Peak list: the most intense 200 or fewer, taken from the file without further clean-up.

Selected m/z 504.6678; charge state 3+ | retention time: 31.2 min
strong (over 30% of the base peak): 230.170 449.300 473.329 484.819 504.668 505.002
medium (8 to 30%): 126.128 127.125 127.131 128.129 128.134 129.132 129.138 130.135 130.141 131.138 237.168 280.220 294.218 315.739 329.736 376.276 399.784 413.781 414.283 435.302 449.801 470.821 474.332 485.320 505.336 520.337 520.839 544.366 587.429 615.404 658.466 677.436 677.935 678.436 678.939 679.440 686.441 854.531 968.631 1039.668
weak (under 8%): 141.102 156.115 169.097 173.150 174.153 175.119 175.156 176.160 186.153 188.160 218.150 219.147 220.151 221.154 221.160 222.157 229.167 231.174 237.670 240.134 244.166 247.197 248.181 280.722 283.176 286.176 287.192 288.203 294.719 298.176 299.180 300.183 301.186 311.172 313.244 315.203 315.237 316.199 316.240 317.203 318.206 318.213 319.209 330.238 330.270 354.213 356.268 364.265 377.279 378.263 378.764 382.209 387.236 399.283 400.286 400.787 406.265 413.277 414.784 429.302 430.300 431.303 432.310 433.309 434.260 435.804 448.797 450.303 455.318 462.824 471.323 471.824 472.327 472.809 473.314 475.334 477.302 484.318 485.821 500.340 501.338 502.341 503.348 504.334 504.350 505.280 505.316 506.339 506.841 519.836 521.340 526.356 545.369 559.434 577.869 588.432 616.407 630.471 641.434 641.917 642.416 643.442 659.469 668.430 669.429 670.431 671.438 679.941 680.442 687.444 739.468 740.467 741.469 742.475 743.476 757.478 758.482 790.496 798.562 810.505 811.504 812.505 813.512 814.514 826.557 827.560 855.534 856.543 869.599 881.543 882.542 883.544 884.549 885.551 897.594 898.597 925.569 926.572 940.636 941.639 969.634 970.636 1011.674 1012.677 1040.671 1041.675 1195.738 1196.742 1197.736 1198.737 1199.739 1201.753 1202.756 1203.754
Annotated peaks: y1+ +K[TMT6plex] = 376.276 | y2+ +P = 473.329 | y2++ = 237.168 | y3+ +A = 544.366 | y4+ +A = 615.404 | y5+ +A = 686.441 | y6+ +A = 757.478 | y7+ +P = 854.531 | y8+ +A = 925.569 | b1+ +[TMT6plex]-K[TMT6plex] = 587.429 | b1++ = 294.218 | b2+ +A = 658.466 | b2++ = 329.736 | b3++ +P = 378.263 | b4+ +A = 826.557 | b4++ = 413.781 | b5+ +A = 897.594 | b5++ = 449.300 | b6+ +A = 968.631 | b6++ = 484.819 | b7+ +A = 1039.668 | b7++ = 520.337 | y2-H2O+ = 455.318 | y3-H2O+ = 526.356 | b2-NH3+ = 641.434 | a1+ = 559.434 | a2+ = 630.471 | a4+ = 798.562 | a5+ = 869.599 | a6+ = 940.636 | a7+ = 1011.674 | p+++ = 504.668 | int(AP-CO) = 141.102 | int(AP) = 169.097 | int(APA) = 240.134 | int(APAA) = 311.172 | int(PAAAA) = 382.209 | whole tag = 230.170 | reporter ion = 126.128 | reporter ion = 127.125 | reporter ion = 127.131 | reporter ion = 128.129 | reporter ion = 128.134 | reporter ion = 129.132 | reporter ion = 129.138 | reporter ion = 130.135 | reporter ion = 130.141 | reporter ion = 131.138 | whole tag 13C = 231.174 | y2++ 13C = 237.670 | b1++ 13C = 294.719 | b2++ 13C = 330.238 | y1+ 13C = 377.279 | b3++ 13C = 378.764 | b4++ 13C = 414.283 | b4++ 13C2 = 414.784 | b5++ 13C = 449.801 | b5++ 13C2 = 450.303 | y2+ 13C = 474.332 | y2+ 13C2 = 475.334 | b6++ 13C = 485.320 | b6++ 13C2 = 485.821 | p+++ 13C = 505.002 | p+++ 13C2 = 505.336 | b7++ 13C = 520.839 | b7++ 13C2 = 521.340 | y3+ 13C = 545.369 | b1+ 13C = 588.432 | y4+ 13C = 616.407 | b2+ 13C = 659.469 | y5+ 13C = 687.444 | y6+ 13C = 758.482 | b4+ 13C = 827.560 | y7+ 13C = 855.534 | y7+ 13C2 = 856.543 | b5+ 13C = 898.597 | y8+ 13C = 926.572 | a6+ 13C = 941.639 | b6+ 13C = 969.634 | b6+ 13C2 = 970.636 | a7+ 13C = 1012.677 | b7+ 13C = 1040.671 | b7+ 13C2 = 1041.675
Proposed sequence: [TMT6plex]-K[TMT6plex]APAAAAPK[TMT6plex], 0.99
Mods: a TMT 6/10/11-plex tag on the N-terminus, a TMT 6/10/11-plex tag on K1 and a TMT 6/10/11-plex tag on K9 | Molecular formula: C61[13C]12H125N14[15N]3O16 | Share of listed intensity explained: 70% | Bond coverage: 8 of 8 | Protein match: Large ribosomal subunit protein eL22 (RpL22, P50887) | Location: 92-100 | Precursor neutral mass: 1510.982 Da | Order not fixed by the main ion series: none

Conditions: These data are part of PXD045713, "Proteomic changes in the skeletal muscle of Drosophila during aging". The sample derives from Drosophila melanogaster. Sample conditions: run type: fraction series; strain: w1118; material: thorax (skeletal muscle), male; mixed conditions: age 1 week and 8 weeks; fraction: 6. enzyme=trypsin. MS instrument: Orbitrap Fusion | fragmentation: HCD.